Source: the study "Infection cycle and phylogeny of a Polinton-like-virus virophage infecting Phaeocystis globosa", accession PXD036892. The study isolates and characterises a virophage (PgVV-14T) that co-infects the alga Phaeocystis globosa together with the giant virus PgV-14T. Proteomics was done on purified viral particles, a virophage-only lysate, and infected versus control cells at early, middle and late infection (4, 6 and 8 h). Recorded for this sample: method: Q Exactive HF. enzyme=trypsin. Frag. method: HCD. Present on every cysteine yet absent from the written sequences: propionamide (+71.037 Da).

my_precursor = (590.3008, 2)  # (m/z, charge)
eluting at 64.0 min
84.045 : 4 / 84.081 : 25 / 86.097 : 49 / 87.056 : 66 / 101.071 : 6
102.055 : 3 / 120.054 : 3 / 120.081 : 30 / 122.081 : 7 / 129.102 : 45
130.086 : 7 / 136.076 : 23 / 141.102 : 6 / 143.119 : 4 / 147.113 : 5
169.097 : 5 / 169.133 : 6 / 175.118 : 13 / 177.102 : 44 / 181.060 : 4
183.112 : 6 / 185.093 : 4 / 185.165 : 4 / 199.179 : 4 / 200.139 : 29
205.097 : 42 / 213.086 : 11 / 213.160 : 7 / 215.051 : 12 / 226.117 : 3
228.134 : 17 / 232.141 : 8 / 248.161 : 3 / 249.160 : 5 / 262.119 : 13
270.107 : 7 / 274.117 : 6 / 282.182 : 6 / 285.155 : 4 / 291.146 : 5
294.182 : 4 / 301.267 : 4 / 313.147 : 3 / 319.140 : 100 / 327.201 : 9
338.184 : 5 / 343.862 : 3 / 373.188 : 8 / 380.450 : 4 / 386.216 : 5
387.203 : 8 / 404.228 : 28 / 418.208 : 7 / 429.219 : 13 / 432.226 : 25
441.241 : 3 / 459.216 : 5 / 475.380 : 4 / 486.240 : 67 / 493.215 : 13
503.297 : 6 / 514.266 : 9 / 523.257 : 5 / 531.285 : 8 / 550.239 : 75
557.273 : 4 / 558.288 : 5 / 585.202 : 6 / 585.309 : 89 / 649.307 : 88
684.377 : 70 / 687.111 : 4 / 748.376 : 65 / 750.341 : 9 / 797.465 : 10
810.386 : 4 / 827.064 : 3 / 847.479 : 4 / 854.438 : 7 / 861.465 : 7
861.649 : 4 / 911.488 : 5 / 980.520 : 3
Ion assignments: 175.118 y1; 232.141 y2; 493.215 y5; 550.239 y6; 649.307 y7; 748.376 y8; 861.465 y9; 205.097 b2; 319.140 b3; 432.226 b4; 531.285 b5; 429.219 y5-CH4SO; 486.240 y6-CH4SO; 585.309 y7-CH4SO; 684.377 y8-CH4SO; 797.465 y9-CH4SO; 514.266 b5-NH3; 177.102 a2; 291.146 a3; 404.228 a4; 503.297 a5; 185.165 internal LV-CO; 200.139 internal NL-CO; 213.160 internal LV; 228.134 internal NL; 262.119 internal FN; 327.201 internal NLV; 86.097 immonium L/I; 87.056 immonium N; 120.081 immonium F
Interpretation: GFNLVVGGGM[+15.9949]GR
Probability correct: 99%
Molecular formula: C50H82N16O15S
Monoisotopic mass: 1178.5866 Da
Precursor mass error: +0.4 ppm
Matched intensity: 74%
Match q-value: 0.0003
Protein: Uncharacterized protein (PANT1444_LOCUS19241, A0A7S0NE39)
Measured neutral mass: 1178.587 Da